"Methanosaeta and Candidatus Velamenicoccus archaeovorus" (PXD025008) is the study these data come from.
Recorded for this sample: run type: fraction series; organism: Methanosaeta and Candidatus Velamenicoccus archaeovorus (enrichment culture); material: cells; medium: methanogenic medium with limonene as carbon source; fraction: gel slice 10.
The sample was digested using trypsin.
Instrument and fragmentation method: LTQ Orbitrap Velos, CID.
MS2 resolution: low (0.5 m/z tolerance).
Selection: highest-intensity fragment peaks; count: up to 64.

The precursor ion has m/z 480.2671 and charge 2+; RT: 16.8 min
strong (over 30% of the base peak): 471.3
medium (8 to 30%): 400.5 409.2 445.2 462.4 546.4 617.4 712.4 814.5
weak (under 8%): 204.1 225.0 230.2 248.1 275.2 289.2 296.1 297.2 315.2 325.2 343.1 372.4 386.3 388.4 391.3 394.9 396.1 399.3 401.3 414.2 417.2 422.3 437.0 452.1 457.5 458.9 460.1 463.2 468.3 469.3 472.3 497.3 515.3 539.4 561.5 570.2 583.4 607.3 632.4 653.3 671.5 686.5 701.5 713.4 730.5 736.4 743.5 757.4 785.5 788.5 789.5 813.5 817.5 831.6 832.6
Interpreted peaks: y2 = 289.2; y3 = 388.4; y4 = 445.2; y5 = 546.4; y6 = 617.4; y7 = 730.5; y8 = 817.5; y8(2+) = 409.2; b3 = 230.2; b5 = 414.2; b6 = 515.3; b8 = 671.5; y7-H2O = 712.4; y8-H2O(2+) = 400.5; b4-H2O = 325.2; b6-H2O = 497.3; a9 = 757.4; precursor-H2O(2+) = 471.3
Peptide: AASIATGVNR (confidence 0.99)
PTMs: none
Chemical formula: C39H70N14O14
Calculated mass: 958.5196 Da
Error: +0.1 ppm
Explained intensity: 62%
Residues the ladder does not order: N9-R10